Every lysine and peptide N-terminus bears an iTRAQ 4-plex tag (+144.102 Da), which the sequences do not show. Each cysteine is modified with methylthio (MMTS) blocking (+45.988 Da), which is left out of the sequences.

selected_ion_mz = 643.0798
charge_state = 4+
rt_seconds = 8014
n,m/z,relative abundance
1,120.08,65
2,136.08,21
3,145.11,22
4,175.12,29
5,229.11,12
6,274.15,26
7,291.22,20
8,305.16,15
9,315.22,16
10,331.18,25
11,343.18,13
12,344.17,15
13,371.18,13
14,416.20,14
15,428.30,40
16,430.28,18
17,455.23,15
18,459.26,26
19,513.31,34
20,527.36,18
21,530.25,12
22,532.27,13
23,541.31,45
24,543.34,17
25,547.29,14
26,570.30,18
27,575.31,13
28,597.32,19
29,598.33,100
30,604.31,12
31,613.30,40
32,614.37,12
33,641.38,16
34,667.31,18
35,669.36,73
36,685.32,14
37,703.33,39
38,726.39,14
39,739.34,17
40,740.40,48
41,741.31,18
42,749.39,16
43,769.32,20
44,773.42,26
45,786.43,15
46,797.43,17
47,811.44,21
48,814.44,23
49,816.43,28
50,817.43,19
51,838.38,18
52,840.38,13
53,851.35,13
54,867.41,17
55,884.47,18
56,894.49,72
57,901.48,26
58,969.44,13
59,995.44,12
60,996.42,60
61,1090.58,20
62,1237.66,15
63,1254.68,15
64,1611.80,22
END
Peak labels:
120.08	Imm-F
136.08	Imm-Y
145.11	cleaved tag
175.12	y1
305.16	y2-NH3
331.18	b2
513.31	a4
541.31	b4
598.33	b5
613.30	y5
641.38	a6
669.36	b6
726.39	y6
740.40	b7
749.39	y13++
797.43	y7
811.44	b8
894.49	y8
1090.58	y10-NH3
1237.66	y11-NH3
1254.68	y11
1611.80	y14
Likeliest peptide: EGPLGAAAFNNEFGRPAIAGYFR
Estimated confidence: confident, 99%
Mods: only the fixed ones
Error: -3.7 ppm
Bonds covered: 14 of 22
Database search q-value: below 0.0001
Species: Acidithiobacillus ferrooxidans
Residues whose order the peaks leave open: E1-G2, P3-L4, N11-E12, F13-R15, A19-F22

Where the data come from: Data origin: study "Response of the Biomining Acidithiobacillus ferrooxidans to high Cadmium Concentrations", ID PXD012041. Sample from Acidithiobacillus ferrooxidans ATCC 53993. Experimental condition: strain: ATCC 53993; material: cells; itraq mix: control (114), adapted to 100 mM CdSO4 (115), 60 min shock in 75 mM CdSO4 (116). Enzymatic digestion was performed using trypsin. Instrument for these spectra: TripleTOF 5600.